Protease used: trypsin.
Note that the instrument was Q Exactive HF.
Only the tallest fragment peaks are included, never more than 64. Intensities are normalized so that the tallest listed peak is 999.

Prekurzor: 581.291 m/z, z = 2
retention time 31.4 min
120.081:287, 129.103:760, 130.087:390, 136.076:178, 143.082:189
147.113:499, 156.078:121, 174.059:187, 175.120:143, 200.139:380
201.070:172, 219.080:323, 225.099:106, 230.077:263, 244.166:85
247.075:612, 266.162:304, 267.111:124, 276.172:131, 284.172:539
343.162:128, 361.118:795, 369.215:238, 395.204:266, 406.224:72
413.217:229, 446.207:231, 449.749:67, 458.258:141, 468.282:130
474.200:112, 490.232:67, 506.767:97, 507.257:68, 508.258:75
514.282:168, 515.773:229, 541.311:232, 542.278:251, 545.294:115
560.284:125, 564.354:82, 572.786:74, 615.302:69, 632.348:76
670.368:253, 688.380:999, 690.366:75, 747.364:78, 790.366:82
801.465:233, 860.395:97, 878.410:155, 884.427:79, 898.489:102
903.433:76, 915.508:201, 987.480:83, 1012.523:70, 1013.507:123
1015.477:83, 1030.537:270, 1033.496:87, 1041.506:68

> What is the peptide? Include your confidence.
  MDNIFKEHK - 0.99

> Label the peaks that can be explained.
y1: 147.113
y2: 284.172
y3: 413.217
y4: 541.311
y5: 688.380
y6: 801.465
y7: 915.508
y7++: 458.258
y8: 1030.537
y8++: 515.773
b2: 247.075
b3: 361.118
b4: 474.200
b7: 878.410
b8: 1015.477
y1-H2O: 129.103
y1-NH3: 130.087
y2-H2O: 266.162
y3-H2O: 395.204
y5-H2O: 670.368
y7-NH3: 898.489
y7-NH3++: 449.749
y8-H2O: 1012.523
y8-NH3: 1013.507
y8-H2O++: 506.767
y8-NH3++: 507.257
b7-H2O: 860.395
a2: 219.080
a4: 446.207
a8: 987.480
int DN: 230.077
int EH: 267.111
int FK: 276.172
int DNI: 343.162
int DNIF: 490.232
int FKEH: 542.278
imm(F): 120.081

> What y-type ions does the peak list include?
y1, y2, y3, y4, y5, y6, y7 and y8.

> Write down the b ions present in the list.
b2, b3, b4, b7 and b8.

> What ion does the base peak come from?
That peak, m/z 688.380, is y5: the last 5 residues (FKEHK), charge 1+.

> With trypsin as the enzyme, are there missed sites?
1 missed, following K6.